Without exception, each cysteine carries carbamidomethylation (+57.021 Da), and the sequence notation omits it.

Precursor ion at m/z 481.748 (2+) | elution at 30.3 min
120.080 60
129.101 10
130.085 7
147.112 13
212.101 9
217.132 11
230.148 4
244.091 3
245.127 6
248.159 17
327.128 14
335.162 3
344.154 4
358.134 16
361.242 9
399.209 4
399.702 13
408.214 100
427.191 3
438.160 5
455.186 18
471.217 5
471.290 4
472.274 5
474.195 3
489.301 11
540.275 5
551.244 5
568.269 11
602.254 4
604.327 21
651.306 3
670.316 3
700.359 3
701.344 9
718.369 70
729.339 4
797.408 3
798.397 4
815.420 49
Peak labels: 408.21 = y7(2+); 718.37 = y6; 120.08 = F immonium; 815.42 = y7; 604.33 = y5; 455.19 = PNDQ internal; 248.16 = y2; 358.13 = NDQ internal; 327.13 = PND internal; 399.70 = y7-17(2+); 147.11 = y1; 568.27 = PNDQL internal; 217.13 = a2; 489.30 = y4; 129.10 = y1-18; 212.10 = PN internal; 361.24 = y3; 701.34 = y6-17; 130.09 = y1-17; 245.13 = b2; 472.27 = y4-17; 471.22 = NDQL internal; 471.29 = y4-18; 602.25 = b5; 230.15 = y2-18; 399.21 = y7-18(2+); 798.40 = y7-17; 700.36 = y6-18; 244.09 = DQ internal; 797.41 = y7-18; 474.20 = b4
Peptide candidates:
1. FPNDQLTK (confidence 0.99)
PTMs: none
Monoisotopic mass: 961.4869 Da
Matched intensity: 94%
Bond coverage: 7 of 7
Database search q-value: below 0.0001
Protein: Myeloperoxidase (Mpo, P11247)
Protein positions: 211-218
Protein's organism: Mus musculus
Observed mass: 961.481 Da

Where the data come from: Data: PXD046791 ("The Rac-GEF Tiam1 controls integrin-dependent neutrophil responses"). The analysed material came from Mus musculus. Recorded for this sample: material: neutrophils; treatment: fMLP; bait GST-Rac1-G15A; extract: GST-Rac1-G15A pull-down, high-pH reversed-phase fractions. Digestion enzyme: trypsin. Mass spectrometer Orbitrap Fusion Lumos, fragmentation HCD.